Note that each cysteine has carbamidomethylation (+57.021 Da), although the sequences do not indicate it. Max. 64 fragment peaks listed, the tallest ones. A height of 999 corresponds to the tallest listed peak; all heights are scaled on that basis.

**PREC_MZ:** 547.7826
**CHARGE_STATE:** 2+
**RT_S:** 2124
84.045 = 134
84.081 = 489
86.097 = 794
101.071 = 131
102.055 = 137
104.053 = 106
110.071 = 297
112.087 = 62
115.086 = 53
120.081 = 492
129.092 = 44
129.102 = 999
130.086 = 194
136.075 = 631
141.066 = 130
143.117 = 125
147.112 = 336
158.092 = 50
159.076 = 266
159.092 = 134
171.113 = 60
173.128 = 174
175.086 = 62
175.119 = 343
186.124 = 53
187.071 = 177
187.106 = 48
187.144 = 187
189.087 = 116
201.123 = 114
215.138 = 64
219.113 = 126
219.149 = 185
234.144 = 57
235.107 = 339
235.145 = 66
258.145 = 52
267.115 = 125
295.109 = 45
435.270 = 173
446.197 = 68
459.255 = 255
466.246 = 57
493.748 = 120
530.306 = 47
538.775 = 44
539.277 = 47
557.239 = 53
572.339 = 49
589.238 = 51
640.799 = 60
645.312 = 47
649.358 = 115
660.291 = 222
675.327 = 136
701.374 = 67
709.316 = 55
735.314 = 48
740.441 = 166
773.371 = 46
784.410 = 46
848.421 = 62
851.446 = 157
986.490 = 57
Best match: SRSDVDLFR
Probability: 70%
Close rivals: VFM[+15.9949]ELPQSK (15%)
Matched peaks for the first candidate: imm L/I at 86.097, imm R-NH3 at 112.087, imm F at 120.081, y1-NH3 at 158.092, y1 at 175.119, y3 at 435.270, b4 at 446.197, precursor-H2O^2 at 538.775, precursor-H2O^2 13C at 539.277, y5 at 649.358, b6 at 660.291, b7 at 773.371

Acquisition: Species sampled: Nasonia vitripennis. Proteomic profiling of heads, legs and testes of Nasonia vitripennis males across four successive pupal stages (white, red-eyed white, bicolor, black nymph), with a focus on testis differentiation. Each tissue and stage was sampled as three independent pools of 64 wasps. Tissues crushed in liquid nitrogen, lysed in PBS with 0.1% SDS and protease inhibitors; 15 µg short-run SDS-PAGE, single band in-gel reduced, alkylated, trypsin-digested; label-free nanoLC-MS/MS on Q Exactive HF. For digestion, trypsin was used. Recorded on Q Exactive HF.